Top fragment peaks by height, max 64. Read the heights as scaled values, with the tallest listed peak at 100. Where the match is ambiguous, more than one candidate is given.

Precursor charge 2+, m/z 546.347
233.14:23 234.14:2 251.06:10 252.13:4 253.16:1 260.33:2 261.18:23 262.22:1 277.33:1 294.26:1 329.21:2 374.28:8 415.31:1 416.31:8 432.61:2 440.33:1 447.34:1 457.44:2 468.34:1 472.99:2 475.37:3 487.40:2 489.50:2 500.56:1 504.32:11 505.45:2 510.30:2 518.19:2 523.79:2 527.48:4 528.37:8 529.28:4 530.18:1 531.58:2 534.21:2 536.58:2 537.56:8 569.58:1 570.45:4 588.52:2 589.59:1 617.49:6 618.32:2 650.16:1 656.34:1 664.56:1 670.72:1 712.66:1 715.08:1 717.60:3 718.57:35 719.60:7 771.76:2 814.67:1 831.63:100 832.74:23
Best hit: FIITIPIFK
Probability: 99%
Modifications: none
Theoretical neutral mass: 1090.6791 Da
Explained intensity: 77%
Cleavages seen: 5 of 8
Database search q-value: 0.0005
Taxon: Bacillus subtilis
Neutral mass: 1090.679 Da
Order not fixed by the main ion series: P6-K9
Matched peaks:
831.63 → y7
718.57 → y6
832.74 → y7 iso1
261.18 → b2
233.14 → a2
504.32 → y4
374.28 → b3
537.56 → p-H2O++
416.31 → y7++
719.60 → y6 iso1
617.49 → y5
570.45 → b5-H2O
475.37 → b4
472.99 → y8++
588.52 → b5
457.44 → b4-H2O
618.32 → y5 iso1
505.45 → y4 iso1

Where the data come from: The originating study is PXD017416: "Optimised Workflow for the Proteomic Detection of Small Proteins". The sample was prepared from Bacillus subtilis subsp. subtilis str. 168. Cells sonicated; optional small-protein enrichment on 8.5 nm pore styrene-divinylbenzene resin; TCEP/iodoacetamide; digestion with trypsin, Lys-C or Arg-C (RapiGest in main experiment); C18 tips; nanoLC C18 20 cm; top20 CID on Orbitrap Elite or top10 HCD on Q Exactive. The sample: strain: 168 trp+; material: cells (intracellular proteins); extract: Lys-C digest; method: LTQ Orbitrap Elite, CID. Cleaved with trypsin. For these spectra the fragmentation method was CID. MS2 resolution: low (0.5 m/z tolerance).